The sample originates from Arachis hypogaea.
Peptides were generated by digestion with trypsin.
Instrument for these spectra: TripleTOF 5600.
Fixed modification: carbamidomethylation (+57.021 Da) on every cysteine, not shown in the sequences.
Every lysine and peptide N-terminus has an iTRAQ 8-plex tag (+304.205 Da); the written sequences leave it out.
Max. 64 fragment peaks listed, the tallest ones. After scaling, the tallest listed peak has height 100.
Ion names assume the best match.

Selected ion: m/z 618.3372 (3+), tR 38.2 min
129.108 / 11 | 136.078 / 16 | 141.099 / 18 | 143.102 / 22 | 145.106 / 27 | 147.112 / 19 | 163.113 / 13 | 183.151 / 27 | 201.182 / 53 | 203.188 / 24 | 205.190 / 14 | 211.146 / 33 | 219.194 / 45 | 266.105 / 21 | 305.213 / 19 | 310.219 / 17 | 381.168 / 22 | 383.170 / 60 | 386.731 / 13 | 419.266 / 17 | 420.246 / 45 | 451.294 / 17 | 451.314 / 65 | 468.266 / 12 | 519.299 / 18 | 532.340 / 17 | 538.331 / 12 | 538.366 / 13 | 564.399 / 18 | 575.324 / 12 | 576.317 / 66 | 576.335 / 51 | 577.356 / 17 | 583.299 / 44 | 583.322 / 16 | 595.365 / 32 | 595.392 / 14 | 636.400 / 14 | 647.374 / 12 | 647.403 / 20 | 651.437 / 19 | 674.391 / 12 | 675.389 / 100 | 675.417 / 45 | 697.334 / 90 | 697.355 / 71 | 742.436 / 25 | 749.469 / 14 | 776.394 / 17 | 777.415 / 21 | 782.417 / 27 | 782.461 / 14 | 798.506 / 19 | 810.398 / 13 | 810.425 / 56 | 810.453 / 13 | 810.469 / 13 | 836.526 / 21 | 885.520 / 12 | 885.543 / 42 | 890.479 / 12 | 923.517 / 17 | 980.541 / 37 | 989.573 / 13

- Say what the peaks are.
  y1+ at 451.314, y3+ at 595.365, y4+ at 742.436, b1+ at 468.266, b2+ at 583.299, b3+ at 697.355, b4+ at 810.425, b5+ at 923.517, b6+ at 980.541, y3-H2O+ at 577.356, Imm-Y at 136.078, cleaved tag at 305.213

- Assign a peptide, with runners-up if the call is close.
  #1 YDNLIGMFGSK (confidence 99%)